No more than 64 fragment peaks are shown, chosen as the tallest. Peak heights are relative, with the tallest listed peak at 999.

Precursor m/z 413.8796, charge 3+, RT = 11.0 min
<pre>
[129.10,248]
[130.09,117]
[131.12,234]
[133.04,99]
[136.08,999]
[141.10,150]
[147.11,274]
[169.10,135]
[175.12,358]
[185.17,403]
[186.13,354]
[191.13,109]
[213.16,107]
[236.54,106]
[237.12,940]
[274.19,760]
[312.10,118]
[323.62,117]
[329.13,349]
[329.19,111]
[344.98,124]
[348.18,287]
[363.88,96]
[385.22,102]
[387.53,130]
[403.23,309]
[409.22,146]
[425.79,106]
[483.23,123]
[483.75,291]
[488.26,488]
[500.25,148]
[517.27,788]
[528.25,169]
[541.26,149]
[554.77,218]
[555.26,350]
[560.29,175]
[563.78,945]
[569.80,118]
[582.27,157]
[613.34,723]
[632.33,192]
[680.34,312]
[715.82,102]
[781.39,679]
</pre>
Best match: LC[Carbamidomethyl]K[Carbamidomethyl]TYNEVR (90%)
Modified residues: carbamidomethylation on C2 and carbamidomethylation on K3
Monoisotopic mass: 1238.6078 Da
Cleavages seen: 8 of 8
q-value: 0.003
Species: Methylocapsa palsarum
What each peak is:
<pre>
[129.10,248] "unassigned"
[130.09,117] "unassigned"
[131.12,234] "unassigned"
[133.04,99] "immonium C(cam)"
[136.08,999] "immonium Y"
[141.10,150] "unassigned"
[147.11,274] "unassigned"
[169.10,135] "unassigned"
[175.12,358] "y1"
[185.17,403] "unassigned"
[186.13,354] "unassigned"
[191.13,109] "unassigned"
[213.16,107] "unassigned"
[236.54,106] "unassigned"
[237.12,940] "unassigned"
[274.19,760] "y2"
[312.10,118] "unassigned"
[323.62,117] "unassigned"
[329.13,349] "unassigned"
[329.19,111] "unassigned"
[344.98,124] "unassigned"
[348.18,287] "unassigned"
[363.88,96] "unassigned"
[385.22,102] "y3-H2O"
[387.53,130] "unassigned"
[403.23,309] "y3"
[409.22,146] "unassigned"
[425.79,106] "unassigned"
[483.23,123] "unassigned"
[483.75,291] "y7++"
[488.26,488] "unassigned"
[500.25,148] "y4-NH3"
[517.27,788] "y4"
[528.25,169] "unassigned"
[541.26,149] "unassigned"
[554.77,218] "y8-H2O++"
[555.26,350] "y8-NH3++"
[560.29,175] "b4"
[563.78,945] "y8++"
[569.80,118] "unassigned"
[582.27,157] "unassigned"
[613.34,723] "unassigned"
[632.33,192] "unassigned"
[680.34,312] "y5"
[715.82,102] "unassigned"
[781.39,679] "y6"
</pre>

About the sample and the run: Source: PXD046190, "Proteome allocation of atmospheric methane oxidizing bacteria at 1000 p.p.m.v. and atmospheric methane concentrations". Organisms in this study: Methylocystis rosea SV97 and Methylocapsa palsarum. Experimental condition: strain: MG08; material: cells from filter culture. The digestion used trypsin. Fragmentation: HCD; instrument: Orbitrap Exploris 480.